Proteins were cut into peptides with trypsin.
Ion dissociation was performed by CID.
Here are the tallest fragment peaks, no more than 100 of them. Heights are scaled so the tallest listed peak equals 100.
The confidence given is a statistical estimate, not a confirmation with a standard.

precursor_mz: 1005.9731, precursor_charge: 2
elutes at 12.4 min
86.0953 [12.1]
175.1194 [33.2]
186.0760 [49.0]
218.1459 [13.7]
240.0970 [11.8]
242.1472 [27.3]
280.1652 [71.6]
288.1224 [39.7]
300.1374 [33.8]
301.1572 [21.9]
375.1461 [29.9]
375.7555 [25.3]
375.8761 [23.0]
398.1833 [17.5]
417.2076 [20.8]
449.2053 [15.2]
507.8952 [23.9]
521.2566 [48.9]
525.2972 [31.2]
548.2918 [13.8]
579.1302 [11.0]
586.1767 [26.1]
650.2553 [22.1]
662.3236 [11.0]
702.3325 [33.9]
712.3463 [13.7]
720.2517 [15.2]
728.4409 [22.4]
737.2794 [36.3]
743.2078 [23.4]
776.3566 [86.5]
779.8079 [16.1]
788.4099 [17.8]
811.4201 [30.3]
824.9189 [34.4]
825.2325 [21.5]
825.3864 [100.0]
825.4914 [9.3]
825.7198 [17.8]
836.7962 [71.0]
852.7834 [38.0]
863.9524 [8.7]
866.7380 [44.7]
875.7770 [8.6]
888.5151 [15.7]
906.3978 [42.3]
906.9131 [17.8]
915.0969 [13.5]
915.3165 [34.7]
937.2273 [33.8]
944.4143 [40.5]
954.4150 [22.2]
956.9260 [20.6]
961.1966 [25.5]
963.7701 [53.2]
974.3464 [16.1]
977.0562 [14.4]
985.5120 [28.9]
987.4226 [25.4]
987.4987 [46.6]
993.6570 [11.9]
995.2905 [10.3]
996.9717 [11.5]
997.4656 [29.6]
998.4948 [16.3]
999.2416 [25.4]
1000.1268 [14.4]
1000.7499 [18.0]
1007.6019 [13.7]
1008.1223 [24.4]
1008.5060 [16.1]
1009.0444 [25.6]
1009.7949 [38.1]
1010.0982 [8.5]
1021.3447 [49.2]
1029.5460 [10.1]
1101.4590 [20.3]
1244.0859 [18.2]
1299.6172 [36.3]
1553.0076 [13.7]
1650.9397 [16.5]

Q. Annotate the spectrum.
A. 175.1194 is y1, 650.2553 is y5, 737.2794 is y6, 987.4226 is y8, 1101.4590 is y9, 1299.6172 is y11, 776.3566 is y13^2, 906.3978 is y15^2, 712.3463 is b6, 811.4201 is b7, 720.2517 is y6-17, 996.9717 is p-18^2, 997.4656 is p-17^2, 86.0953 is imm(L/I)

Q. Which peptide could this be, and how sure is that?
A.
1. AKYPHDVVNHLSC[Carbamidomethyl]DEAR - high, 99%

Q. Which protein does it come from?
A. Sperm acrosome associated 9 (SPACA9, F6V308), residues 115 to 131.